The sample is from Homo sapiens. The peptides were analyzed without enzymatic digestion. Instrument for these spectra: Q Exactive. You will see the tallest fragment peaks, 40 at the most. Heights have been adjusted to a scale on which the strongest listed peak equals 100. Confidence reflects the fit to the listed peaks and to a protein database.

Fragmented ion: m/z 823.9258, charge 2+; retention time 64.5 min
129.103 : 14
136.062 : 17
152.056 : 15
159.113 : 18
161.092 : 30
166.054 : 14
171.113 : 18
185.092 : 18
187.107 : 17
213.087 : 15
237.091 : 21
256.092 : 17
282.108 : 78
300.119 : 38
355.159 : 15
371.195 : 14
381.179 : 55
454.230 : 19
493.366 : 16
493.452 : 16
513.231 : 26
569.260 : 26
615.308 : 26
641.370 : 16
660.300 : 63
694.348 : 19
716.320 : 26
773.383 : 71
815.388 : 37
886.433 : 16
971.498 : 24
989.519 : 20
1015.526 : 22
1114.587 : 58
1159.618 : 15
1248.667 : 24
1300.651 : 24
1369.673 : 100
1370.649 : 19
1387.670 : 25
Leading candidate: DPSVNFLKNVGESVAA
Certainty: 99%
Modified residues: none | Calculated mass: 1645.8312 Da | Precursor error: +3.6 ppm | Bonds covered: 11 of 15 | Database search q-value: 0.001 | Observed mass: 1645.837 Da
Peak identities: {"159.113": "SV-28 internal", "161.092": "y2", "171.113": "VA internal", "185.092": "a2", "187.107": "SV internal", "213.087": "b2", "282.108": "b3-18", "300.119": "b3", "381.179": "b4-18", "513.231": "b5", "660.300": "b6", "694.348": "b13^2", "773.383": "b7", "1015.526": "b9", "1114.587": "b10", "1248.667": "y12", "1300.651": "b12", "1369.673": "b13-18", "1370.649": "b13-17", "1387.670": "b13"}